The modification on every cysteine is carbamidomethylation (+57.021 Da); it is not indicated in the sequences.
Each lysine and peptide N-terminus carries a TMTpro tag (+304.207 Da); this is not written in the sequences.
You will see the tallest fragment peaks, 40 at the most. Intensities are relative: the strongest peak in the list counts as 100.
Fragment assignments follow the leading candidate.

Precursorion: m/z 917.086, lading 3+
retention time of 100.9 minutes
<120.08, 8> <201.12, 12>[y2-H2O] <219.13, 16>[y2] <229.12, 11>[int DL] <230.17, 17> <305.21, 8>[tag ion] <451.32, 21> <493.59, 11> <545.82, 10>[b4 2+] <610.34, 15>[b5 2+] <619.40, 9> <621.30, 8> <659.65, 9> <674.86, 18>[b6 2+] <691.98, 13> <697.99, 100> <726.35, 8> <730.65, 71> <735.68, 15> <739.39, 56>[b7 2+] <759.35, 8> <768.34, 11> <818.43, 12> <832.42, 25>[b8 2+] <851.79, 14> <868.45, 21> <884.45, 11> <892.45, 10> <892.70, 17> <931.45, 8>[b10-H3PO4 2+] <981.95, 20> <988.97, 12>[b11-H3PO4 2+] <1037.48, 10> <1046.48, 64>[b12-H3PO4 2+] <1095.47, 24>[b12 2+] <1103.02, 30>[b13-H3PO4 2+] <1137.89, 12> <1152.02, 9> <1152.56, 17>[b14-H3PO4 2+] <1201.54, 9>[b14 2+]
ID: SKHEEEEWT(ph)DDDLVESL
How sure: near certain
Elemental formula: C103[13C]14H180N23[15N]4O46P; Calculated mass: 2748.2664 Da; Backbone bonds with an ion: 8 of 16; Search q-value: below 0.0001; Protein: Cyclin-H (CCNH, P51946); Location: 307-323; Organism: Homo sapiens; Neutral mass: 2748.236 Da; Order taken from the database: S1-E4, T9-D12, L13-V14, S16-L17

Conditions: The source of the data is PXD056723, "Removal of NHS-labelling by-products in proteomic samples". Species listed for the study: Homo sapiens and Bos taurus. Conditions of this sample: strain: Expi293; material: cell line tryptic peptides; treatment: pooled quench conditions; extract: phosphopeptide enriched (Zr IMAC); pooled channels: Tris, hydroxylamine, methylamine quench. The proteins were cleaved with trypsin. Instrument used: Orbitrap Ascend. Fragmentation used: HCD.